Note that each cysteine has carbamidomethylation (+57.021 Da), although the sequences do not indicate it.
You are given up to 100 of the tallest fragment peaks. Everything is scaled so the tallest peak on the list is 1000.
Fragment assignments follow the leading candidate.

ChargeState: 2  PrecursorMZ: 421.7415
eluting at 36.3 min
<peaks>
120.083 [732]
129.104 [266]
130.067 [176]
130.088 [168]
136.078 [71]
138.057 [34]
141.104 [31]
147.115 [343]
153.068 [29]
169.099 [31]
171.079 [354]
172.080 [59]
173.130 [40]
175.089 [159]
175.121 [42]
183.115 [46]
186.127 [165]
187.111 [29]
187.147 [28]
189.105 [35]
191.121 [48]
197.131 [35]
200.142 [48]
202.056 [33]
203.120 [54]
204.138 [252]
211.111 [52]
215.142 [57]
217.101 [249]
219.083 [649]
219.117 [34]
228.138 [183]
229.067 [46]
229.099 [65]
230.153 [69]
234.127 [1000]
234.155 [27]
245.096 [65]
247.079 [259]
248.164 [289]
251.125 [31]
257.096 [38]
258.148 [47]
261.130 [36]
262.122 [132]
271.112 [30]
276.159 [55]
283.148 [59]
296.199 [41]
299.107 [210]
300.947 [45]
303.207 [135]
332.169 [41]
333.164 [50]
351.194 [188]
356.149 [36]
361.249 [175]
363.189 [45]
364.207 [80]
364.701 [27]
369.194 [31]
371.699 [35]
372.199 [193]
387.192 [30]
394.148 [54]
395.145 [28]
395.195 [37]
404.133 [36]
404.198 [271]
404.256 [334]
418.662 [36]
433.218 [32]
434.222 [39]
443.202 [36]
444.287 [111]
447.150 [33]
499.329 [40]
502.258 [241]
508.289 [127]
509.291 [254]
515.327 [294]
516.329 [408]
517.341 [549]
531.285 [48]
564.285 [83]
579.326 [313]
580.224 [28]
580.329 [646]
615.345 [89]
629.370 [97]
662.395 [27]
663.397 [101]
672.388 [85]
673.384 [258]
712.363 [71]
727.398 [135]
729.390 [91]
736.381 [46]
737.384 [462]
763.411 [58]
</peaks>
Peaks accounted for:
y(1): 147.115
y(2): 276.159
y(4): 502.258
y(5): 615.345
y(6): 729.390
b(2): 228.138
y(1)-H2O: 129.104
y(1)-NH3: 130.088
y(2)-H2O: 258.148
y(3)-H2O: 387.192
y(6)-NH3: 712.363
b(2)-NH3: 211.111
a(2): 200.142
Candidate: LNLPEEK
Match confidence: strong
Runners-up: none found
Mods: none
Formula: C37H63N9O13
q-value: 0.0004
Source protein: Beta-ketoacyl-[acyl-carrier-protein] synthase III (fabH, A0A1D2KCR8)
Protein positions: 251-257

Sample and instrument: Sample details: material: bacterial cells; medium: meat simulation medium; time: exponential growth phase. Proteins were cut into peptides with trypsin. Note that the data were acquired on Q Exactive HF-X with HCD fragmentation.